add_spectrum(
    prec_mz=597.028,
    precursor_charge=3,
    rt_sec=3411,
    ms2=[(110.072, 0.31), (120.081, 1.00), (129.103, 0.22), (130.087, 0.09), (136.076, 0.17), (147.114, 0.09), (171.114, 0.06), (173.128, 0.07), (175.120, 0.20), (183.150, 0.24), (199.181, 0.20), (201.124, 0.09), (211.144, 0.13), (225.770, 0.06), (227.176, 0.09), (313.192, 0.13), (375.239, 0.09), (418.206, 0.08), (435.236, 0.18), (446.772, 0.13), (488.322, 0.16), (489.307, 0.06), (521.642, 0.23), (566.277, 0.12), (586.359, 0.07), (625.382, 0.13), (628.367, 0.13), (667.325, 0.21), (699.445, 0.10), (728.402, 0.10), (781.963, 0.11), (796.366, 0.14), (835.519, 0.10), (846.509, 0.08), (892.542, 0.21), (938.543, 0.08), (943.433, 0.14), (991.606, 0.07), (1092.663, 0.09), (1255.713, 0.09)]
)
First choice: LLPPIYTVGPLHLTVR [99%]
Chemical formula: C86H141N21O20; Theoretical neutral mass: 1788.0662 Da; Share of listed intensity explained: 43%; Precursor neutral mass: 1788.062 Da; Order taken from the database: P3-I5, P10-L11, T14-V15
Fragment matches:
mz,ion
175.120,y1+
375.239,y3+
488.322,y4+
625.382,y5+
313.192,y5++
835.519,y7+
892.542,y8+
446.772,y8++
991.606,y9+
1092.663,y10+
1255.713,y11+
628.367,y11++
781.963,y14++
521.642,y14+++
227.176,b2+
199.181,a2+
110.072,H immonium
136.076,Y immonium
Likely also present: KISAVSIFFETMPYR (3+, m/z 596.98): y3+ 435.236, y4+ 566.277, b6+ 586.359, y5+ 667.325, b7+ 699.445, y6+ 796.366, b8+ 846.509

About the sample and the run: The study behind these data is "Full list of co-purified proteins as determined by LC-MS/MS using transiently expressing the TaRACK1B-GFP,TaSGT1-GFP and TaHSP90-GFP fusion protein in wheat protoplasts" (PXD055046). The sample was prepared from Triticum aestivum. The sample: material: protoplasts; genotype: transient expression of TaSGT1-GFP; treatment: bait TaSGT1-GFP; time: 16 h after transfection; extract: immunoprecipitation eluate. Protease for the digest: trypsin. Peptide fragmentation: HCD.